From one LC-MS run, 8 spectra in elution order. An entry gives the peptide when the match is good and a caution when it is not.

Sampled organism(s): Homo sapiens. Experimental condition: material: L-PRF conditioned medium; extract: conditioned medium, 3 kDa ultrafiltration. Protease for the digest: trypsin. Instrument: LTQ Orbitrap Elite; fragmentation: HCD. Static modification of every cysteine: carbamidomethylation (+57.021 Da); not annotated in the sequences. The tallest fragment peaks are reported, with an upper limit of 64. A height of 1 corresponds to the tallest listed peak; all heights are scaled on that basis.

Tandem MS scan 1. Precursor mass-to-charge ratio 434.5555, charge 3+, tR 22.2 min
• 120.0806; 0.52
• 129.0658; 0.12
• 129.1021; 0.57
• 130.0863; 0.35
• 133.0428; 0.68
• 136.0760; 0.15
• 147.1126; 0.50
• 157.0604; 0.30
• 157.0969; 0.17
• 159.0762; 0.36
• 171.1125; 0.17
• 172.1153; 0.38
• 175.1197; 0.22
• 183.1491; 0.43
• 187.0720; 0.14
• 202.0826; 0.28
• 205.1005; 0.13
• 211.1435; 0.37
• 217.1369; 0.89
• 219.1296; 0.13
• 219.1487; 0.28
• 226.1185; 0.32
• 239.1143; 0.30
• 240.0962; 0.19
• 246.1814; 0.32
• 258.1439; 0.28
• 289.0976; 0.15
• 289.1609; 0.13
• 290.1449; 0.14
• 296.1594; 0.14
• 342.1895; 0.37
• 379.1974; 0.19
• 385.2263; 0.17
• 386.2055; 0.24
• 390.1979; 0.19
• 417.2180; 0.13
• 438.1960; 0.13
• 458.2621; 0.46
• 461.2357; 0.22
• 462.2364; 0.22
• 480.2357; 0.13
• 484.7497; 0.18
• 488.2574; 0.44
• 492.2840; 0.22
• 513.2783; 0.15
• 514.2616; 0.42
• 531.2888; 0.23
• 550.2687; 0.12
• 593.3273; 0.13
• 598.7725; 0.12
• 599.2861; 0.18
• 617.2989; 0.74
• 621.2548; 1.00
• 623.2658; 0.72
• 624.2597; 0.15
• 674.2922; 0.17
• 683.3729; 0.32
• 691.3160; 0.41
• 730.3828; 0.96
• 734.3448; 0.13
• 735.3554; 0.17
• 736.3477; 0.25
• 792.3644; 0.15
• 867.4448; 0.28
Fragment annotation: 147.1126 = y1 +K; 531.2888 = y4 +QQQ; 691.3160 = y5 +C; 792.3644 = y6 +T; 211.1435 = b2 +LP; 129.1021 = y1-H2O; 130.0863 = y1-NH3; 258.1439 = y2-NH3; 386.2055 = y3-NH3; 513.2783 = y4-H2O; 514.2616 = y4-NH3; 674.2922 = y5-NH3; 492.2840 = b5-H2O; 593.3273 = b6-H2O; 183.1491 = a2; 296.1594 = int. PPT; 133.0428 = immonium C(cam)
Peptide: LPPTTTCQQQK [0.99]
Precursor neutral mass: 1300.645 Da

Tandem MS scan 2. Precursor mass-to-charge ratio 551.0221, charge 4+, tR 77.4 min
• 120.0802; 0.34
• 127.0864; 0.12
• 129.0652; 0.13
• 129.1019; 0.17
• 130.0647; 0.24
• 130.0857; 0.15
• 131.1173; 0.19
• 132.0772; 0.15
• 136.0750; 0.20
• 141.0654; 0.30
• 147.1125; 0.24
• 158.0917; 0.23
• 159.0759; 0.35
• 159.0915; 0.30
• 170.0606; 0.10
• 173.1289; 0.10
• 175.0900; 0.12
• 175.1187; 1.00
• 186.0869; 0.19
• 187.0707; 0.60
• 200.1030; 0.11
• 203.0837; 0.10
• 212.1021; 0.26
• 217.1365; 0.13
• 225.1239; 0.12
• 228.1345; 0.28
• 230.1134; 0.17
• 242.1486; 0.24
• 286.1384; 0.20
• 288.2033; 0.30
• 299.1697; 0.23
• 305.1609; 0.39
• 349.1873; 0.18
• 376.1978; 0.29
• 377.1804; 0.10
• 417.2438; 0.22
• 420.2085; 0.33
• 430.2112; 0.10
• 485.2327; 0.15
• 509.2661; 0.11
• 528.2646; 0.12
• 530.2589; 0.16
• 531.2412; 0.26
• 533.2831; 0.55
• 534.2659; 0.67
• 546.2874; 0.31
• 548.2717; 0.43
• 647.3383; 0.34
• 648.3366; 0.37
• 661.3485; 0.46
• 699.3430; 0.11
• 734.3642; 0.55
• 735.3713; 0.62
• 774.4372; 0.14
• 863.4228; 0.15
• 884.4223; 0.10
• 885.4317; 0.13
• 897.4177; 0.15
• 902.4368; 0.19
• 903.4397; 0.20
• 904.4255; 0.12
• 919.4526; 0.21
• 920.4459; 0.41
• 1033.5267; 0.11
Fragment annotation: 147.1125 = y1 +K; 420.2085 = y4 +GSE; 548.2717 = y5 +Q; 661.3485 = y6 +L; 774.4372 = y7 +L; 509.2661 = y9^2+ +DQ; 242.1486 = b2 +LQ; 897.4177 = b8; 129.1019 = y1-H2O; 130.0857 = y1-NH3; 530.2589 = y5-H2O; 531.2412 = y5-NH3; 225.1239 = b2-NH3; 734.3642 = parent^3+; 159.0915 = immonium W
Peptide: LQSGTHCLWTDQLLQGSEK [0.90]
Precursor neutral mass: 2200.059 Da

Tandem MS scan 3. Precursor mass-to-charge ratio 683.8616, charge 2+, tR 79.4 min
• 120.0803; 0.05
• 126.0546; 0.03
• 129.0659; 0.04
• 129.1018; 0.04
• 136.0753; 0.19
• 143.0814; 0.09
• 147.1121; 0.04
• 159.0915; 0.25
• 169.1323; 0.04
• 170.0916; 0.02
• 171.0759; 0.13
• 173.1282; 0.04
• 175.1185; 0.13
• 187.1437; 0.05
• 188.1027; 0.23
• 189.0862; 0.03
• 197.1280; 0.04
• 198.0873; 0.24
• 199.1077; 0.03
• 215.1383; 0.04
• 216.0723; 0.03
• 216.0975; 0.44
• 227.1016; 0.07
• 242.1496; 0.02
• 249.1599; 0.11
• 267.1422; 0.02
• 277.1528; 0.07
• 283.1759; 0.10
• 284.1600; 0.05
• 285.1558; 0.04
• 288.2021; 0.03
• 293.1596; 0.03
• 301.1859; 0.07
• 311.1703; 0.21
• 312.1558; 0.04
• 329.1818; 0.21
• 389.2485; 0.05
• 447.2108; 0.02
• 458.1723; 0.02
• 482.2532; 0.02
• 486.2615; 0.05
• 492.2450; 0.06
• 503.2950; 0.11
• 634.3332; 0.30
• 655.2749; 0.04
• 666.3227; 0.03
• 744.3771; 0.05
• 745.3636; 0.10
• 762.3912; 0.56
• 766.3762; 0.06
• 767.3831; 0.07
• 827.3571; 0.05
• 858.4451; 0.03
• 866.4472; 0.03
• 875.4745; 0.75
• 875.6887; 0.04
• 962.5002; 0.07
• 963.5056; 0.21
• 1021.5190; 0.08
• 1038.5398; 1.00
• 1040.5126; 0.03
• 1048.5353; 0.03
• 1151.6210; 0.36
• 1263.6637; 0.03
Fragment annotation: 175.1185 = y1 +R; 762.3912 = y6; 875.4745 = y7 +L; 1038.5398 = y8 +Y; 1151.6210 = y9 +L; 216.0975 = b3 +GTG; 329.1818 = b4 +L; 492.2450 = b5 +Y; 1048.5353 = b9; 744.3771 = y6-H2O; 745.3636 = y6-NH3; 858.4451 = y7-NH3; 1021.5190 = y8-NH3; 198.0873 = b3-H2O; 311.1703 = b4-H2O; 188.1027 = a3; 301.1859 = a4; 249.1599 = int. LY-CO; 277.1528 = int. LY; 136.0753 = immonium Y; 159.0915 = immonium W
Peptide: GTGLYLEWKSGR [0.70] or none of these [0.30]
Precursor neutral mass: 1365.709 Da

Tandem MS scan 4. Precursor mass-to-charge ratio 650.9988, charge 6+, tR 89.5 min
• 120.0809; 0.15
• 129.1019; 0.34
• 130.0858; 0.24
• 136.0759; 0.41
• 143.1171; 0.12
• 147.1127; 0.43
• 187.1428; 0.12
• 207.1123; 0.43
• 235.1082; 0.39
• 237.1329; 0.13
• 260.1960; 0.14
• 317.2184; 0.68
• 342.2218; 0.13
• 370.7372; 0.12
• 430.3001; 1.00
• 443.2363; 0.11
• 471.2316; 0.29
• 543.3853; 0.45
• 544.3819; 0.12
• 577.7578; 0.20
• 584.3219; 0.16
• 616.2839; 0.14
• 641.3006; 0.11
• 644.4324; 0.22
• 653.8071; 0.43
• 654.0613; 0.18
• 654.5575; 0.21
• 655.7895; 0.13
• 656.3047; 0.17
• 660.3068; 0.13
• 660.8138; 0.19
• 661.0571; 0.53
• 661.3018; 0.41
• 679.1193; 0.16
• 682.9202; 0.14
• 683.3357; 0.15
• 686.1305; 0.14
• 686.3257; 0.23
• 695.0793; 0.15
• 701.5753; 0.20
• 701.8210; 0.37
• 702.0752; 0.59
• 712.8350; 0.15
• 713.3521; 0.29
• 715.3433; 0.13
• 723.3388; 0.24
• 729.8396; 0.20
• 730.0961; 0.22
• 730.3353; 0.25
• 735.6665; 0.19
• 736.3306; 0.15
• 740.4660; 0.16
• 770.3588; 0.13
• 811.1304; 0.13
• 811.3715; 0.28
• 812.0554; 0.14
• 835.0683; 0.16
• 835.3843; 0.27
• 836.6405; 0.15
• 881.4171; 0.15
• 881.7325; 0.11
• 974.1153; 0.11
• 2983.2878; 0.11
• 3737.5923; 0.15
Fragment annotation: 147.1127 = y1 +K; 260.1960 = y2 +L; 317.2184 = y3 +G; 430.3001 = y4 +L; 543.3853 = y5 +L; 644.4324 = y6 +T; 235.1082 = b2 +SF; 471.2316 = b4 +VH; 584.3219 = b5 +L; 713.3521 = b6 +E; 655.7895 = b11^2+; 735.6665 = b19^3+; 811.3715 = b21^3+ +VQ; 129.1019 = y1-H2O; 130.0858 = y1-NH3; 342.2218 = y7-H2O^2+; 740.4660 = y8-H2O; 370.7372 = y8-H2O^2+; 207.1123 = a2; 443.2363 = a4; 237.1329 = int. VH; 120.0809 = immonium F; 136.0759 = immonium Y
Peptide: SFVHLEPM[+15.9949]SHELPCGHTQTVQAHYILNGGTLLGLK [0.90]
Precursor neutral mass: 3899.949 Da

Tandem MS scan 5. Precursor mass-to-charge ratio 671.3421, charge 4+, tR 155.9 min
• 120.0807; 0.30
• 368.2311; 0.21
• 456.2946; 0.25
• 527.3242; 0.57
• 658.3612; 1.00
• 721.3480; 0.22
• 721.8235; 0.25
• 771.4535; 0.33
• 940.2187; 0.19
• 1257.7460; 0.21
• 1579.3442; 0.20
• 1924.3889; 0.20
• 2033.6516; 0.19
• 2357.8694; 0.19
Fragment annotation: 456.2946 = y4; 527.3242 = y5 +A; 658.3612 = y6 +M; 771.4535 = y7 +I; 368.2311 = y3-NH3; 120.0807 = immonium F
Peptide: FGGVLHLSDLDDDGLDEIIMAAPLR [0.60] or none of these [0.40]
Precursor neutral mass: 2681.339 Da

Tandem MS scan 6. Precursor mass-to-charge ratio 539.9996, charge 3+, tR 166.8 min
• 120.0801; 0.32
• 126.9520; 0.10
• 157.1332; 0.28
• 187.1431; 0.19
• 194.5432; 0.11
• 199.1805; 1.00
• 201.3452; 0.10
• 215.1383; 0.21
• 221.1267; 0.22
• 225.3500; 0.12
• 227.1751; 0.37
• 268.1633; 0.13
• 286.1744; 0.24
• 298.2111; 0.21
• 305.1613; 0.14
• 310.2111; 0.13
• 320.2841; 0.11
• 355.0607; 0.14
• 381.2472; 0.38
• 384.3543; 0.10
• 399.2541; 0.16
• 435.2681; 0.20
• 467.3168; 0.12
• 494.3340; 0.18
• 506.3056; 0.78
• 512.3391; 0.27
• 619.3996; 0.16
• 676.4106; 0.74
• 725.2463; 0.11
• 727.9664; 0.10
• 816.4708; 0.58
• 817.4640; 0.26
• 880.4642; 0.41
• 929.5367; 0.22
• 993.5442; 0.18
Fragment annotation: 435.2681 = y3 +LFR; 506.3056 = y4 +A; 676.4106 = y6 +GL; 880.4642 = y8 +GM[+15.9949]; 993.5442 = y9 +L; 227.1751 = b2 +LI; 298.2111 = b3 +A; 512.3391 = b5 +LT; 305.1613 = y2-NH3; 816.4708 = y8-CH4SO; 494.3340 = b5-H2O; 199.1805 = a2; 187.1431 = int. LT-CO; 215.1383 = int. LT; 268.1633 = int. ALT-H2O; 286.1744 = int. ALT; 120.0801 = immonium F
Peptide: LIALTLLGM[+15.9949]GLALFR [0.98]
Precursor neutral mass: 1616.977 Da

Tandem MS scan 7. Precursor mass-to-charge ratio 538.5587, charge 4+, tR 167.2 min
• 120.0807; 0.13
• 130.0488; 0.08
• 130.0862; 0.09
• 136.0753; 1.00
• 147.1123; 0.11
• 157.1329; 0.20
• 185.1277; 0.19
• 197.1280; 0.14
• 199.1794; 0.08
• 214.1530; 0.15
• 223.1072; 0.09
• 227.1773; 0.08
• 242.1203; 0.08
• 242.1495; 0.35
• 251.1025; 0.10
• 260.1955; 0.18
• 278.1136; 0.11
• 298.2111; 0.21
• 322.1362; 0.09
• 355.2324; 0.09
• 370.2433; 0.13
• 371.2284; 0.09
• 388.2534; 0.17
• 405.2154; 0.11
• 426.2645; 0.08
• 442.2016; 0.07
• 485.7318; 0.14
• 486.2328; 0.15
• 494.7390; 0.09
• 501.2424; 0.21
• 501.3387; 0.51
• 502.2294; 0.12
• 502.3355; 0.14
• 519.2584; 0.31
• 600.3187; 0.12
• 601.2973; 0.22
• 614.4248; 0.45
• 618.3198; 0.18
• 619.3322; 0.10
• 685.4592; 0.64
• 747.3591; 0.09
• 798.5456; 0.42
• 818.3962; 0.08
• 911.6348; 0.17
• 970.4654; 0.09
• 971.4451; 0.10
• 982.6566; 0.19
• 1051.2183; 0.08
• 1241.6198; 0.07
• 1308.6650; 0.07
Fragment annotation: 147.1123 = y1 +K; 260.1955 = y2 +L; 388.2534 = y3 +Q; 501.3387 = y4 +L; 614.4248 = y5 +L; 685.4592 = y6 +A; 798.5456 = y7 +L; 911.6348 = y8 +L; 982.6566 = y9 +A; 242.1495 = b2 +QL; 405.2154 = b3 +Y; 519.2584 = b4 +N; 618.3198 = b5 +V; 747.3591 = b6 +E; 818.3962 = b7 +A; 130.0862 = y1-NH3; 370.2433 = y3-H2O; 371.2284 = y3-NH3; 501.2424 = b4-H2O; 502.2294 = b4-NH3; 600.3187 = b5-H2O; 601.2973 = b5-NH3; 214.1530 = a2; 157.1329 = int. AL-CO; 185.1277 = int. AL; 223.1072 = int. SY-CO; 251.1025 = int. SY; 278.1136 = int. YN; 298.2111 = int. ALL; 322.1362 = int. SYA; 355.2324 = int. LLQ; 136.0753 = immonium Y
Peptide: QLYNVEATSYALLALLQLK [0.99]
Precursor neutral mass: 2150.206 Da

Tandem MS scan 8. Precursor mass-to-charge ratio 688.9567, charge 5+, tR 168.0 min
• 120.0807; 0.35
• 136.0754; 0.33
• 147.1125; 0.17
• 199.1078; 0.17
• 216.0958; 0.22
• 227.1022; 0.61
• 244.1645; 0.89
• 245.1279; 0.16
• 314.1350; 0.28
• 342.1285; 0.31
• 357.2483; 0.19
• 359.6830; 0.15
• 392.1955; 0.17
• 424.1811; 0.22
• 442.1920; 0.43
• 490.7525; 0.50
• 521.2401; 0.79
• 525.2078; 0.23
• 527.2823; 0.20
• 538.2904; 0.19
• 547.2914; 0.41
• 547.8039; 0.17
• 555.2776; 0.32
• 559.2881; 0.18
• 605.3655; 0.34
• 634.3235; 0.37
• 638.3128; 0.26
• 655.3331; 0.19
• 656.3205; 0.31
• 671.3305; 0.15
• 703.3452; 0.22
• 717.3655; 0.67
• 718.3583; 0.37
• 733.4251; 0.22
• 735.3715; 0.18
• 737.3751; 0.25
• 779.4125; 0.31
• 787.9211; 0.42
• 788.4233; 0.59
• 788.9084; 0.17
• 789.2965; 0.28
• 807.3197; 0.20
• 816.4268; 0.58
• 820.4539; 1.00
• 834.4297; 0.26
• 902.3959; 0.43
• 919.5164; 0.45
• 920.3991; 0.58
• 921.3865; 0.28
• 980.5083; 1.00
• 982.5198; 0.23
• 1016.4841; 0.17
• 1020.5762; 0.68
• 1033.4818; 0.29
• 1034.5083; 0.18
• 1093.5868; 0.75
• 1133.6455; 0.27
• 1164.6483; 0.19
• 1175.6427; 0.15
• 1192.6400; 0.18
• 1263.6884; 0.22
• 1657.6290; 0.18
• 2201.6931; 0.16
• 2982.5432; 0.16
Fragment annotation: 147.1125 = y1 +K; 244.1645 = y2 +P; 357.2483 = y3 +L; 605.3655 = y5 +FT; 733.4251 = y6 +Q; 820.4539 = y7 +S; 919.5164 = y8 +V; 1020.5762 = y9 +T; 1133.6455 = y10 +L; 787.9211 = y14^2+; 807.3197 = b7; 920.3991 = b8 +L; 1033.4818 = b9 +I; 779.4125 = y14-NH3^2+; 789.2965 = b7-H2O; 902.3959 = b8-H2O; 314.1350 = int. PES; 342.1285 = int. PED; 392.1955 = int. PFF; 442.1920 = int. SQPE; 521.2401 = int. PFFE; 555.2776 = int. PESQL; 634.3235 = int. PFFEI; 655.3331 = int. PEDSLI; 656.3205 = int. PESQLT; 735.3715 = int. PFFEIT; 120.0807 = immonium F; 136.0754 = immonium Y; 788.4233 = y14^2+ iso1
Peptide: YSQPEDSLIPFFEITVPESQLTVSQFTLPK [0.90]
Precursor neutral mass: 3439.747 Da